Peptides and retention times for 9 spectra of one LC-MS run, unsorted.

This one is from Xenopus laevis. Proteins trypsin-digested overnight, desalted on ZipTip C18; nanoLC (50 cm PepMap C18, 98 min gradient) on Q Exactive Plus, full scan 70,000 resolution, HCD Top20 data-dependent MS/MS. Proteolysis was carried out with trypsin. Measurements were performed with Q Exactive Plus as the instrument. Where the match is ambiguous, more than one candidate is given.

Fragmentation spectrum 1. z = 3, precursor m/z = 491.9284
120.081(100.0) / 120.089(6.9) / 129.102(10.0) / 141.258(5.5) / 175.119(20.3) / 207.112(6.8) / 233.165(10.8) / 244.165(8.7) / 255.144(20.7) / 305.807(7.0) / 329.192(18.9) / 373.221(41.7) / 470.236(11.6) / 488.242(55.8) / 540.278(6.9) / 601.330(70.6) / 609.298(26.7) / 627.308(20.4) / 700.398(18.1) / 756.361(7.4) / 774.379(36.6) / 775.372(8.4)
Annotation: {"120.081": "b2-18^2", "601.330": "y5", "488.242": "y4", "373.221": "y3", "774.379": "b7", "609.298": "b6-18", "255.144": "y2-17", "627.308": "b6", "175.119": "y1", "700.398": "y6", "470.236": "y4-18", "756.361": "b7-18", "540.278": "b5"}
Sequence: KQDPASFVLDTPR (0.99)
Retention time: 35.3 min

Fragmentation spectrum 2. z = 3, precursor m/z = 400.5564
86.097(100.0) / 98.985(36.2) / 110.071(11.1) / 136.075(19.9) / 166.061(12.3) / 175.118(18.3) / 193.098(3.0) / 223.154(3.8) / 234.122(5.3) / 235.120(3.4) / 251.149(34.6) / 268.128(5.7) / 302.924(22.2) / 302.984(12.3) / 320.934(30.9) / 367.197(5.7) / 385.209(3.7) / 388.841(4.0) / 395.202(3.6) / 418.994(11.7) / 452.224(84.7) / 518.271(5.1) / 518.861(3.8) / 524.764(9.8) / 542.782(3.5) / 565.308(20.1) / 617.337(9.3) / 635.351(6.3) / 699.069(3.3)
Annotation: {"86.097": "imm(L/I)", "452.224": "y4", "251.149": "b2", "565.308": "y5", "136.075": "imm(Y)", "175.118": "y1", "110.071": "imm(H)", "617.337": "b6-18", "635.351": "b6", "518.271": "b5-18", "223.154": "a2", "385.209": "internal PTSV", "395.202": "y3", "235.120": "internal HP"}
Sequence: IHPTSVIGGYR (0.99)
Retention time: 22.6 min

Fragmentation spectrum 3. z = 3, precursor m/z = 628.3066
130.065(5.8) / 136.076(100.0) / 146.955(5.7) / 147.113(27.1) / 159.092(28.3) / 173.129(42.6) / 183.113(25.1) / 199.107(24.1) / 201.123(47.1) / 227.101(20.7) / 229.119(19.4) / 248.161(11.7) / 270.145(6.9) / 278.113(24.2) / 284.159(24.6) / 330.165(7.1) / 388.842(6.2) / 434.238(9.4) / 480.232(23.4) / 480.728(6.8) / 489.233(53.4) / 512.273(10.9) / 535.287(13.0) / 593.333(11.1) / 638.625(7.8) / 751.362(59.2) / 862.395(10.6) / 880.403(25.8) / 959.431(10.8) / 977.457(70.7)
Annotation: {"136.076": "imm(Y)", "977.457": "y8", "751.362": "y6", "489.233": "y8^2", "201.123": "b2", "173.129": "a2", "159.092": "imm(W)", "147.113": "y1", "880.403": "y7", "183.113": "b2-18", "284.159": "b3-18", "278.113": "internal YN", "199.107": "internal PE-28", "480.232": "y8-18^2", "227.101": "internal PE", "229.119": "internal VE", "535.287": "y4", "248.161": "y2", "512.273": "b5-18", "862.395": "y7-18", "434.238": "y3", "330.165": "internal TVE"}
Sequence: LSTVEVYNPETDTWTK (0.99)
Retention time: 47.6 min

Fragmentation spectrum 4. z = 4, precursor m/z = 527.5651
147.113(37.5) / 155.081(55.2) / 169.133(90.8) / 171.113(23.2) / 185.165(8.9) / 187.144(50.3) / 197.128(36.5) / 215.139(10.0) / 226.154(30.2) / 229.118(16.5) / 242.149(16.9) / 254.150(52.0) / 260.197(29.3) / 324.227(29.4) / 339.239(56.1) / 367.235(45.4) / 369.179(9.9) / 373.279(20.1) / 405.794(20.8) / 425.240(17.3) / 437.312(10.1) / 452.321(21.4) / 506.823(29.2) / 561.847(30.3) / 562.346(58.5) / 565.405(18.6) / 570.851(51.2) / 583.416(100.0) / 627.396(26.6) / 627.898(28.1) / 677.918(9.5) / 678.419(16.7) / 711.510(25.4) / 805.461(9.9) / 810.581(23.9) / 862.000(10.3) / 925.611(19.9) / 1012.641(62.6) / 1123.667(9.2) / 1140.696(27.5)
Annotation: {"583.416": "y5", "169.133": "internal PV-28", "1012.641": "y9", "339.239": "a4", "155.081": "internal GP", "254.150": "internal GPV", "570.851": "y10^2", "187.144": "y3^2", "367.235": "b4", "147.113": "y1", "197.128": "internal PV", "561.847": "y10-18^2", "226.154": "internal KP", "324.227": "internal PIL", "260.197": "y2", "506.823": "y9^2", "627.898": "y11^2 isotope", "1140.696": "y10", "627.396": "y11^2", "711.510": "y6", "810.581": "y7", "171.113": "b2", "452.321": "internal KPIL", "405.794": "y7^2", "373.279": "y3", "925.611": "y8", "425.240": "internal PVLD", "242.149": "internal LQ", "229.118": "internal LD", "862.000": "y16-18^2", "437.312": "internal PILL", "215.139": "internal TL", "805.461": "y15-18^2", "677.918": "y12^2", "1123.667": "y10-17"}
Sequence: IGPVLDGTTLQSDVKPILLK (0.99)
Retention time: 55.9 min

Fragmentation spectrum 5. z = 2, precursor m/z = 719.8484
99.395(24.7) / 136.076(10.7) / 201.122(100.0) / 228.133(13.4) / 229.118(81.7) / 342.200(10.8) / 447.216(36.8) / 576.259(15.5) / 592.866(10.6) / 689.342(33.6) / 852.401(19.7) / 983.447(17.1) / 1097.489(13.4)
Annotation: {"201.122": "a2", "229.118": "b2", "447.216": "y4", "689.342": "y6", "852.401": "y7", "983.447": "y8", "576.259": "y5", "228.133": "internal LN", "1097.489": "y9", "342.200": "b3", "136.076": "imm(Y)"}
Sequence: DLLNMYIENEGK (0.99)
Retention time: 57.3 min

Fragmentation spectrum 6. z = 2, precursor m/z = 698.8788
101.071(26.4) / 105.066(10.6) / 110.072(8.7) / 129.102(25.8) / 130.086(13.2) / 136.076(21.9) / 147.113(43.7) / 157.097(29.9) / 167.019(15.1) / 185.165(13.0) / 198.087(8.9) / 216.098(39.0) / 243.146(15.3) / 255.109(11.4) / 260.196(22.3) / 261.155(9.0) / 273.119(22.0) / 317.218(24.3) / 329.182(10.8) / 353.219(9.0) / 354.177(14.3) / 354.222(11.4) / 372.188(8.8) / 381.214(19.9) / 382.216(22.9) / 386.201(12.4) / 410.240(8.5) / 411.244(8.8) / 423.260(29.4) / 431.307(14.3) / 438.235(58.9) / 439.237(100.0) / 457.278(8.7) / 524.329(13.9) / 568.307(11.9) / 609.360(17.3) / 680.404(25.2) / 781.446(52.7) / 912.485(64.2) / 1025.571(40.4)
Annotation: {"912.485": "y8", "781.446": "y7", "147.113": "y1", "1025.571": "y9", "216.098": "internal SQ", "157.097": "b2", "423.260": "y3", "101.071": "imm(Q)", "129.102": "a2", "680.404": "y6", "260.196": "y2", "273.119": "internal GSQ", "136.076": "imm(Y)", "609.360": "y5", "354.177": "b4-18", "130.086": "y1-17", "386.201": "internal GSQL", "568.307": "y10-18^2", "255.109": "internal GSQ-18", "329.182": "internal SQL", "198.087": "internal SQ-18", "372.188": "b4"}
Sequence: VGSQLMTASVYLK (0.99)
Retention time: 50.8 min

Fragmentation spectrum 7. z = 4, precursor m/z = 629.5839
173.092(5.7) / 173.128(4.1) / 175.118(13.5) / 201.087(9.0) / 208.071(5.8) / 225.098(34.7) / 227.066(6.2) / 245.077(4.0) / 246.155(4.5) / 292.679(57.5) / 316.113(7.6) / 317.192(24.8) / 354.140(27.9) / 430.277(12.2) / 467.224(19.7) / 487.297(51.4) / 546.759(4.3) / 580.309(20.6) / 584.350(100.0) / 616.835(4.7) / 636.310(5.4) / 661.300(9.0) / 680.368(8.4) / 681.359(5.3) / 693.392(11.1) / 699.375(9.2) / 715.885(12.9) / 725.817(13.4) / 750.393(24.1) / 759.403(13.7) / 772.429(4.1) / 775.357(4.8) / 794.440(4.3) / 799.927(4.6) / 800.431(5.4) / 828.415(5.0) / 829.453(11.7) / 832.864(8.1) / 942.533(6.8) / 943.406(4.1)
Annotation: {"584.350": "y6", "292.679": "y6^2", "487.297": "y5", "225.098": "b2", "354.140": "b3", "317.192": "y3", "750.393": "b14-18^2", "580.309": "b5", "467.224": "b4", "759.403": "b14^2", "175.118": "y1", "715.885": "b13^2", "430.277": "y4", "693.392": "b6", "699.375": "y7", "201.087": "internal AE", "680.368": "b12^2", "316.113": "internal AED", "227.066": "internal ED-18", "173.092": "internal AE-28", "800.431": "b15-18^2 isotope", "828.415": "y8", "799.927": "b15-18^2", "246.155": "y2", "794.440": "b7", "245.077": "internal ED"}
Sequence: SHELLLTTLDHVASVAEDPGIAAR (0.99)
Retention time: 60.2 min

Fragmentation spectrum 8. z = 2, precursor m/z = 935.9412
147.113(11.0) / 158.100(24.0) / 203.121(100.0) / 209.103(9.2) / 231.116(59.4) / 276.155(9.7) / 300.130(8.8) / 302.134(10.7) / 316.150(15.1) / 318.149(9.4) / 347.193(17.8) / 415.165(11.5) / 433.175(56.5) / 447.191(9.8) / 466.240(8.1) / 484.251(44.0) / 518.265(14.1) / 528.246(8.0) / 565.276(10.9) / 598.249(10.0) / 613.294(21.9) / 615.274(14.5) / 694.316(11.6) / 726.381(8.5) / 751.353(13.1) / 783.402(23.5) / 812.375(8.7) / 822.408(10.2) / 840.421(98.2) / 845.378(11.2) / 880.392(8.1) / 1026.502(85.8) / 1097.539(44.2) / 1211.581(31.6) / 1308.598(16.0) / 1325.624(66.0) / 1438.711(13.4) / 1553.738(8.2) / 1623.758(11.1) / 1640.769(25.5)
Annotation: {"203.121": "a2", "840.421": "y8", "1026.502": "y9", "1325.624": "y12", "231.116": "b2", "433.175": "b4", "1097.539": "y10", "484.251": "y4", "1211.581": "y11", "1640.769": "y15", "783.402": "y7", "613.294": "y5", "347.193": "y3", "1308.598": "y12-17", "316.150": "internal SDI", "1438.711": "y13", "415.165": "b4-18", "845.378": "b8", "147.113": "y1", "302.134": "internal VSD", "822.408": "y8-18", "276.155": "y2", "318.149": "b3", "209.103": "internal HA", "300.130": "internal NNA", "812.375": "y15-17^2", "726.381": "y6", "1553.738": "y14", "466.240": "y4-18", "528.246": "b5-18"}
Sequence: MVSDINNAWGGLEHAEK (0.99)
Retention time: 47.6 min

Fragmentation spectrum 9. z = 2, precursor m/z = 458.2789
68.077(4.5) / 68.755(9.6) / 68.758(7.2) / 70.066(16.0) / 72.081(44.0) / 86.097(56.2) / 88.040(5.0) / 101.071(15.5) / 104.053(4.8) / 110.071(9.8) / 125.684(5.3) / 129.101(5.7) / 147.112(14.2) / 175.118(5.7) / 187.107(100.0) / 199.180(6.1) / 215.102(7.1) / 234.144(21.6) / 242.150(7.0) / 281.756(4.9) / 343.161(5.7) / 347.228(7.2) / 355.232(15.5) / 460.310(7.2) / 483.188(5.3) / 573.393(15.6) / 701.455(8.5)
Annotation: {"187.107": "a2", "86.097": "imm(L/I)", "72.081": "imm(V)", "234.144": "y2", "573.393": "y5", "101.071": "imm(Q)", "355.232": "internal QLL", "147.112": "y1", "701.455": "y6", "347.228": "y3", "460.310": "y4", "215.102": "b2", "242.150": "internal QL", "343.161": "b3", "129.101": "y1-18", "88.040": "a1"}
Sequence: DVQLLISK (0.99)
Retention time: 39.7 min